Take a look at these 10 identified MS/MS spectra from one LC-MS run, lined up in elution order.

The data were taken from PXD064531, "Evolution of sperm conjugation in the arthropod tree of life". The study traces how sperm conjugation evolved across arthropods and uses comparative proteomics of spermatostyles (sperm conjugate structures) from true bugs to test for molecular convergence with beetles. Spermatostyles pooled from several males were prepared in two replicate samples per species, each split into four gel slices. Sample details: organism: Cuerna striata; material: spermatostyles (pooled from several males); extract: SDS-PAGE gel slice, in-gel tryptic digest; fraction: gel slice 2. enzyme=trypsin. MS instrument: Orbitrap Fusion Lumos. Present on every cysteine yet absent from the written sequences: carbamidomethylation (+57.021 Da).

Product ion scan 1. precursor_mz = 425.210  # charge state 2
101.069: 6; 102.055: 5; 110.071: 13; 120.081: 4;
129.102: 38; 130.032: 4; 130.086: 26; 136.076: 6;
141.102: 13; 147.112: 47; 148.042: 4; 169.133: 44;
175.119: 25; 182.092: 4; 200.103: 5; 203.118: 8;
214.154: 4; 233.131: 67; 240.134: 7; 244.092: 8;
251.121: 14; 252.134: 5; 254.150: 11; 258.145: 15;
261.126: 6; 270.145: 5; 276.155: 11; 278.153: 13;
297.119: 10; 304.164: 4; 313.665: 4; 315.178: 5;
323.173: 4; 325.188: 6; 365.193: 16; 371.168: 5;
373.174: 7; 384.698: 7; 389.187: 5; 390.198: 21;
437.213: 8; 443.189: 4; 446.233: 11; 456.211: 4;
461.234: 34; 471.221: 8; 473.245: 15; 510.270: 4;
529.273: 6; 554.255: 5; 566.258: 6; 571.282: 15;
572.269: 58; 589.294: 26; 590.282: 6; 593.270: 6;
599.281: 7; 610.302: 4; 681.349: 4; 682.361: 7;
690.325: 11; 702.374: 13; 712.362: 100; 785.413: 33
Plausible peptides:
1. M(ox)IQANEK (99%)
Theoretical neutral mass: 848.4062 Da; Bond coverage: 6 of 6; Residues whose order the peaks leave open: none
Fragment matches:
  147.112 y1+
  276.155 y2+
  390.198 y3+
  461.234 y4+
  589.294 y5+
  702.374 y6+
  261.126 b2+
  389.187 b3+
  129.102 y1-H2O+
  130.086 y1-NH3+
  258.145 y2-H2O+
  373.174 y3-NH3+
  571.282 y5-H2O+
  572.269 y5-NH3+
  325.188 b3-CH4SO+
  510.270 b5-CH4SO+
  233.131 a2+
  443.189 int. QANE
  102.055 immonium E

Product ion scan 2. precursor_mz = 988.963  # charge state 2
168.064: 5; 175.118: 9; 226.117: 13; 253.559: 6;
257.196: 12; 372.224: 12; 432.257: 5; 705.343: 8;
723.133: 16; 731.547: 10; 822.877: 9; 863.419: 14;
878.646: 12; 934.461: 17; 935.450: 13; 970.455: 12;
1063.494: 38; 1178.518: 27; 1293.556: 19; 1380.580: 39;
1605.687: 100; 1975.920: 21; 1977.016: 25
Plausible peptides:
1. KKDPQSDDEAGTSGEASVR (99%)
Theoretical neutral mass: 1975.9083 Da; Bond coverage: 11 of 18; Residues whose order the peaks leave open: P4-Q5, G11-T12, S13-E15, A16-V18
Fragment matches:
  175.118 y1+
  432.257 y4+
  705.343 y7+
  863.419 y9+
  934.461 y10+
  1063.494 y11+
  1178.518 y12+
  1293.556 y13+
  1380.580 y14+
  1605.687 y16+
  257.196 b2+
  372.224 b3+
  226.117 int. PQ

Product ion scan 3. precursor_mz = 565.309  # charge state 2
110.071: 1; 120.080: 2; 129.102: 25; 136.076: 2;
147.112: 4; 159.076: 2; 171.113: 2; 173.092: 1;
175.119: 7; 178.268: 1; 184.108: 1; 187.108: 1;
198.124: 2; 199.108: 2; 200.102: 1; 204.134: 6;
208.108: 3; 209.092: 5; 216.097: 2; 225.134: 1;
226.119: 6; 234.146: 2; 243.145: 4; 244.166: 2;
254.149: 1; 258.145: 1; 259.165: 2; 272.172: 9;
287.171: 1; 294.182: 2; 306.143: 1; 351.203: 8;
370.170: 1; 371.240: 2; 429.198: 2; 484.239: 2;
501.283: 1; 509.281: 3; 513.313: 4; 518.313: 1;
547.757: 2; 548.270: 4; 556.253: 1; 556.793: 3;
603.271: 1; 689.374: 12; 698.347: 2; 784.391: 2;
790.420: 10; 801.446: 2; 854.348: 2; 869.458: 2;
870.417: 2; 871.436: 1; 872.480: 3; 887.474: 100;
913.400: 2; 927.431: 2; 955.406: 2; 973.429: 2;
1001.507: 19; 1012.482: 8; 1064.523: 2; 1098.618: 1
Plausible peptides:
1. KNPTGNFVPR (99%)
Theoretical neutral mass: 1128.6040 Da; Bond coverage: 8 of 9; Residues whose order the peaks leave open: G5-N6
Fragment matches:
  175.119 y1+
  272.172 y2+
  371.240 y3+
  518.313 y4+
  689.374 y6+
  790.420 y7+
  887.474 y8+
  1001.507 y9+
  243.145 b2+
  501.283 y4-NH3+
  869.458 y8-H2O+
  225.134 b2-H2O+
  226.119 b2-NH3+
  556.793 parent-NH3++
  159.076 int. TG
  171.113 int. PT-CO
  199.108 int. PT
  370.170 int. NPTG
  120.080 immonium F

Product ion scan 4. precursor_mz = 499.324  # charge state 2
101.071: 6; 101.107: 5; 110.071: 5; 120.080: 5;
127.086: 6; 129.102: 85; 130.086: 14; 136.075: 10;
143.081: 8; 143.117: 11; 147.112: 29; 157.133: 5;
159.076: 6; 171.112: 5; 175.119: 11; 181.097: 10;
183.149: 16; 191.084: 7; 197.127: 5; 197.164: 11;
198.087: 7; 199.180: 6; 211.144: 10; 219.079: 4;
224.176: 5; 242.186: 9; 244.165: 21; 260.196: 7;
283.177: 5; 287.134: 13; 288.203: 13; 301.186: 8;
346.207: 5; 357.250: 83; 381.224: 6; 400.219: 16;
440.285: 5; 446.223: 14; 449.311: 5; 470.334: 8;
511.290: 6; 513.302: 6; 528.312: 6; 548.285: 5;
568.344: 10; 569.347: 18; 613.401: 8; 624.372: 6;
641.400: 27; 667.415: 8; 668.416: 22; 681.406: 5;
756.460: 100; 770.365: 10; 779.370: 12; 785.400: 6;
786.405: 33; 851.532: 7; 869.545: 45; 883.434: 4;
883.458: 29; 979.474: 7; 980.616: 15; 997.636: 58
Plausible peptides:
1. KLSAQIPLK (99%)
Theoretical neutral mass: 996.6332 Da; Bond coverage: 6 of 8; Residues whose order the peaks leave open: S3-Q5
Fragment matches:
  147.112 y1+
  260.196 y2+
  357.250 y3+
  470.334 y4+
  756.460 y7+
  869.545 y8+
  242.186 b2+
  528.312 b5+
  641.400 b6+
  851.532 b8+
  129.102 y1-H2O+
  130.086 y1-NH3+
  224.176 b2-H2O+
  511.290 b5-NH3+
  624.372 b6-NH3+
  101.107 a1+
  613.401 a6+
  997.636 parent+
  287.134 int. SAQ
  400.219 int. LSAQ
  101.071 immonium Q

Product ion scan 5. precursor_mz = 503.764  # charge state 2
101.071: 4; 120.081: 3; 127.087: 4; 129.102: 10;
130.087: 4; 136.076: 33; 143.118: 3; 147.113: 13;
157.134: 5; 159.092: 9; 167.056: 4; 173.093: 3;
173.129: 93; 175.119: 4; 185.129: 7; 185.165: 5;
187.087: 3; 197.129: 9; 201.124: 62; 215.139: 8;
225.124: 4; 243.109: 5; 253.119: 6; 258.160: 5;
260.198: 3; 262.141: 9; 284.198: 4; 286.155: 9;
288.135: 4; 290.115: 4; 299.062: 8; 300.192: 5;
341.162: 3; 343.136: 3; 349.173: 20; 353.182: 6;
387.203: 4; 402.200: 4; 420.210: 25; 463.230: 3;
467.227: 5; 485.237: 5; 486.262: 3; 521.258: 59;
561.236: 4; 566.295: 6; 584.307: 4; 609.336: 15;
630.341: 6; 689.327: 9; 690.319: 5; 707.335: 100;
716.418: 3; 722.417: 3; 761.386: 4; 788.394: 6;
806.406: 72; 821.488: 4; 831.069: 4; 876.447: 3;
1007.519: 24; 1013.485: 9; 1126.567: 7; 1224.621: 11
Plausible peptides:
1. SLVWTASDK (99%)
Theoretical neutral mass: 1005.5131 Da; Bond coverage: 7 of 8; Residues whose order the peaks leave open: S1-L2
Fragment matches:
  147.113 y1+
  262.141 y2+
  349.173 y3+
  420.210 y4+
  521.258 y5+
  707.335 y6+
  806.406 y7+
  201.124 b2+
  300.192 b3+
  129.102 y1-H2O+
  130.087 y1-NH3+
  402.200 y4-H2O+
  689.327 y6-H2O+
  788.394 y7-H2O+
  173.129 a2+
  173.093 int. TA
  258.160 int. VW-CO
  286.155 int. VW
  288.135 int. WT
  387.203 int. VWT
  159.092 immonium W

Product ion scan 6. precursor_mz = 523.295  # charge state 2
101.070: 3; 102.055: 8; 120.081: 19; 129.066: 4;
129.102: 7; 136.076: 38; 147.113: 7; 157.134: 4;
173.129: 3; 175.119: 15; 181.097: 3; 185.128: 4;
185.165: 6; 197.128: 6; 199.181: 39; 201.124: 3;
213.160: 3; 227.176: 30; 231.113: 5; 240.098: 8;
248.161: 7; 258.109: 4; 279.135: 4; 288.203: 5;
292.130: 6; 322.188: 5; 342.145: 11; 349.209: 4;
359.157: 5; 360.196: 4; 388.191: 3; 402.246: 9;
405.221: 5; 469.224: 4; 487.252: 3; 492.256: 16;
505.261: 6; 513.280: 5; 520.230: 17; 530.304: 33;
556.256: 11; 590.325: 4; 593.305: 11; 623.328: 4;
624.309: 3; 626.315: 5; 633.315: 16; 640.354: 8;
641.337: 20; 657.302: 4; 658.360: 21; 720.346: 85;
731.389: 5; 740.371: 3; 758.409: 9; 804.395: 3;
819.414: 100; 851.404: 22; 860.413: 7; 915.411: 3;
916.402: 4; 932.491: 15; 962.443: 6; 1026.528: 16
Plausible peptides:
1. LLVSLCQGR (99%)
Theoretical neutral mass: 1044.5750 Da; Bond coverage: 7 of 8; Residues whose order the peaks leave open: Q7-G8
Fragment matches:
  175.119 y1+
  360.196 y3+
  520.230 y4+
  633.315 y5+
  720.346 y6+
  819.414 y7+
  932.491 y8+
  227.176 b2+
  199.181 a2+
  173.129 int. SL-CO
  185.165 int. LV-CO
  201.124 int. SL
  213.160 int. LV
  101.070 immonium Q

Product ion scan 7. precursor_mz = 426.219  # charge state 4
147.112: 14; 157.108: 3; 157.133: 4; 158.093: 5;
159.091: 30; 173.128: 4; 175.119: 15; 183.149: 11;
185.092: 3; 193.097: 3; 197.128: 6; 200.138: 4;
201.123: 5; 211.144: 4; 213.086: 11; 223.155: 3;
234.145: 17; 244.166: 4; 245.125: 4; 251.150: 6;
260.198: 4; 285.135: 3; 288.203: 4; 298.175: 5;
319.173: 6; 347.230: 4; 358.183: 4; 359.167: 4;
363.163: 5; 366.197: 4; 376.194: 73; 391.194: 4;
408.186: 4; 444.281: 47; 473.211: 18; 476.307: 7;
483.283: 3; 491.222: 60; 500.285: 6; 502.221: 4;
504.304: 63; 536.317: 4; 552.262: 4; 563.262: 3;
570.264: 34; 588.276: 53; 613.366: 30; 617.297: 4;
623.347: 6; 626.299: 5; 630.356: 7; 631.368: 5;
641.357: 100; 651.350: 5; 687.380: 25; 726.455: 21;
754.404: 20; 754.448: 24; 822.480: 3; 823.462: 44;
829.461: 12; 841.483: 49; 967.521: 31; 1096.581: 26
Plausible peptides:
1. RPIHHLSWSPDGGSR (99%)
Theoretical neutral mass: 1700.8495 Da; Bond coverage: 9 of 14; Residues whose order the peaks leave open: R1-H4, W8-S9, G13-S14
Fragment matches:
  175.119 y1+
  319.173 y3+
  376.194 y4+
  491.222 y5+
  588.276 y6+
  504.304 b4+
  641.357 b5+
  754.448 b6+
  841.483 b7+
  157.108 y1-H2O+
  158.093 y1-NH3+
  245.125 y2-NH3+
  358.183 y4-H2O+
  359.167 y4-NH3+
  473.211 y5-H2O+
  570.264 y6-H2O+
  623.347 b5-H2O+
  823.462 b7-H2O+
  1096.581 b9-H2O+
  476.307 a4+
  613.366 a5+
  726.455 a6+
  173.128 int. LS-CO
  183.149 int. PI-CO
  185.092 int. SP
  201.123 int. LS
  211.144 int. PI
  213.086 int. PD
  223.155 int. IH-CO
  251.150 int. IH
  159.091 immonium W

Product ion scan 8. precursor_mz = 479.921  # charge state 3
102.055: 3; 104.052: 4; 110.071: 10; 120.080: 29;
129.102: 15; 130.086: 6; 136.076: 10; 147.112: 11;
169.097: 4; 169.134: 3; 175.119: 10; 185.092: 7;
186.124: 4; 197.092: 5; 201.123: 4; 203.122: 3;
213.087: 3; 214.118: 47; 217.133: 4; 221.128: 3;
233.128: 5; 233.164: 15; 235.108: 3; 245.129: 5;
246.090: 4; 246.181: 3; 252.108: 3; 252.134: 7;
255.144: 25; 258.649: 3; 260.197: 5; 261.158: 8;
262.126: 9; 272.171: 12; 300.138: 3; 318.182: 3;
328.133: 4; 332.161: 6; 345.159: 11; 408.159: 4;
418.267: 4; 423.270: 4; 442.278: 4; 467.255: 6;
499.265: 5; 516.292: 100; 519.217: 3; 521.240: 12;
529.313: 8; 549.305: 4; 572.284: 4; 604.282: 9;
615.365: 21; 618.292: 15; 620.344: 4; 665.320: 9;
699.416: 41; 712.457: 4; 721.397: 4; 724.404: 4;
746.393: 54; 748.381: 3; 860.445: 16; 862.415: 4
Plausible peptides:
1. M(ox)PYPVITAMGTLK (90%)
Theoretical neutral mass: 1436.7407 Da; Bond coverage: 8 of 12; Residues whose order the peaks leave open: M1-Y3, P4-V5, G10-T11
Fragment matches:
  147.112 y1+
  260.197 y2+
  418.267 y4+
  549.305 y5+
  620.344 y6+
  721.397 y7+
  408.159 b3+
  604.282 b5+
  129.102 y1-H2O+
  130.086 y1-NH3+
  201.123 y4-NH3++
  104.052 immonium M
  136.076 immonium Y

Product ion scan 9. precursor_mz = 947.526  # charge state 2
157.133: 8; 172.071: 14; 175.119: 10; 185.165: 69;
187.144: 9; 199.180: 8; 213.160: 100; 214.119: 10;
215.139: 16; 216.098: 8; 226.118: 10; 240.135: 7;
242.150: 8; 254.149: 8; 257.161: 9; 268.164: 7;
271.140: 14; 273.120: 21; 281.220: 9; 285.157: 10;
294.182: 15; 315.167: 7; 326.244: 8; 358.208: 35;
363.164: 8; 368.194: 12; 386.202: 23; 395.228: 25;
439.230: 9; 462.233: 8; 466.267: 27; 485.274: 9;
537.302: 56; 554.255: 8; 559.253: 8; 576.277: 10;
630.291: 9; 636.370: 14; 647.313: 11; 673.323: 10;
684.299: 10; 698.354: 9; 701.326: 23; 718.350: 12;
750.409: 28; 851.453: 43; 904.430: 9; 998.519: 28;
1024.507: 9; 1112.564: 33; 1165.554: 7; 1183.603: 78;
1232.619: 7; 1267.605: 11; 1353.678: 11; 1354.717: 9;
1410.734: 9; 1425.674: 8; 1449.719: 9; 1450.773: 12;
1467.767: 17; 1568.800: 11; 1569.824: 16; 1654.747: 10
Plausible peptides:
1. VLITGGGIANFTNVAATFK (99%)
Theoretical neutral mass: 1893.0360 Da; Bond coverage: 14 of 18; Residues whose order the peaks leave open: V1-L2, G6-I8, F18-K19
Fragment matches:
  294.182 y2+
  395.228 y3+
  466.267 y4+
  537.302 y5+
  636.370 y6+
  750.409 y7+
  851.453 y8+
  998.519 y9+
  1112.564 y10+
  1183.603 y11+
  1410.734 y14+
  1467.767 y15+
  1568.800 y16+
  213.160 b2+
  326.244 b3+
  185.165 a2+
  172.071 int. GGG
  187.144 int. IT-CO
  214.119 int. NV
  215.139 int. IT
  216.098 int. TN
  242.150 int. GIA
  273.120 int. TGGG
  285.157 int. NVA
  315.167 int. TNV
  363.164 int. NFT
  386.202 int. TNVA
  462.233 int. FTNV

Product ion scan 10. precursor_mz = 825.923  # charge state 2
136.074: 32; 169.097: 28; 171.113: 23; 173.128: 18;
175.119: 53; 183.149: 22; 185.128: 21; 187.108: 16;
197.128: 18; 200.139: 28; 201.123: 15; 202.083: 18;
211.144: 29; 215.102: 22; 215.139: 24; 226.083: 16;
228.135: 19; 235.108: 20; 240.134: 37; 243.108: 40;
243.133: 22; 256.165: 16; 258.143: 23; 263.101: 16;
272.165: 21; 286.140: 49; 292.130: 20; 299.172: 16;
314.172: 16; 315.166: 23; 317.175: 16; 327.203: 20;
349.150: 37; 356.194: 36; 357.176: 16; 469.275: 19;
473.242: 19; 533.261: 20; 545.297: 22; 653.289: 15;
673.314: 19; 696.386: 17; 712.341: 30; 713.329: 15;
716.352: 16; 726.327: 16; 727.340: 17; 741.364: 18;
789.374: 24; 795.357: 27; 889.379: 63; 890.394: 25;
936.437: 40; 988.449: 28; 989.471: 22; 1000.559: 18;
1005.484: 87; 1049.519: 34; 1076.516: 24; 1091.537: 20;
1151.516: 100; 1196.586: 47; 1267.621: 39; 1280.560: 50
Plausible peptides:
1. FSNLLAPIFDEAADK (90%)
Theoretical neutral mass: 1649.8301 Da; Bond coverage: 6 of 14; Residues whose order the peaks leave open: F1-S2, P7-I8, F9-D10, E11-K15
Fragment matches:
  533.261 y5+
  795.357 y7+
  1005.484 y9+
  1076.516 y10+
  235.108 b2+
  349.150 b3+
  315.166 y3-H2O+
  988.449 y9-NH3+